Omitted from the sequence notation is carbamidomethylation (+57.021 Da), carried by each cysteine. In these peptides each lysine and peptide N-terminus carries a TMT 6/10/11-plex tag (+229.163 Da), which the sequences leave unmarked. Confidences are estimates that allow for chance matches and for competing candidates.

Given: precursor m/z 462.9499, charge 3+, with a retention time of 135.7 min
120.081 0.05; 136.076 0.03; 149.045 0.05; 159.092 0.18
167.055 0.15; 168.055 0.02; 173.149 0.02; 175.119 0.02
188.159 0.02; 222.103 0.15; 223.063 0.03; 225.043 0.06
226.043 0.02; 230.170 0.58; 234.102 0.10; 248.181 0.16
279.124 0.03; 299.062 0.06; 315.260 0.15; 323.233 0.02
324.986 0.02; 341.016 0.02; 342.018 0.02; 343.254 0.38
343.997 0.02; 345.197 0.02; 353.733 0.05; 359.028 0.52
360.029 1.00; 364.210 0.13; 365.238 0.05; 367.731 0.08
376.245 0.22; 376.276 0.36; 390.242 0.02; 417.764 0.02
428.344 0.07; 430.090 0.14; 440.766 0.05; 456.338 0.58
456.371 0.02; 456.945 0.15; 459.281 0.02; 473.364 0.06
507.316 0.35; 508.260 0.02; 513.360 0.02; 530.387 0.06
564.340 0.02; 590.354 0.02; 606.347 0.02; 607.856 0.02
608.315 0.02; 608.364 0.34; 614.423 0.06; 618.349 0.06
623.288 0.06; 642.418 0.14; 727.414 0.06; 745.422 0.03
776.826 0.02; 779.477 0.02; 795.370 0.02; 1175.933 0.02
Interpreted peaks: 376.276 (y1+); 507.316 (y2+); 608.364 (y3+); 745.422 (y4+); 343.254 (b1+); 456.338 (b2+); 642.418 (b3+); 779.477 (b4+); 390.242 (b4++); 440.766 (b5++); 590.354 (y3-H2O+); 727.414 (y4-H2O+); 364.210 (y4-H2O++); 315.260 (a1+); 428.344 (a2+); 614.423 (a3+); 456.945 (precursor-H2O+++); 159.092 (imm(W)); 230.170 (whole tag)
Putative IDs:
1) ILWHTMK: 0.99
Elemental formula: C60[13C]8H109N13[15N]2O13S
Precursor mass error: +1.4 ppm
Source protein: E3 SUMO-protein ligase RanBP2 (RANBP2, P49792)
Protein positions: 2960-2966
Species: Homo sapiens
Precursor neutral mass: 1385.828 Da

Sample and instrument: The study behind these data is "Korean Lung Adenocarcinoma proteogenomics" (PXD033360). Origin (species): Homo sapiens. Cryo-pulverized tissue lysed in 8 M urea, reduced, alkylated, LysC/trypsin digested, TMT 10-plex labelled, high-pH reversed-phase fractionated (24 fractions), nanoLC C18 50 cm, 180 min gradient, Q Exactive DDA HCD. Peptides were produced with trypsin as the protease. For these measurements the instrument was Q Exactive and fragmentation was done by HCD.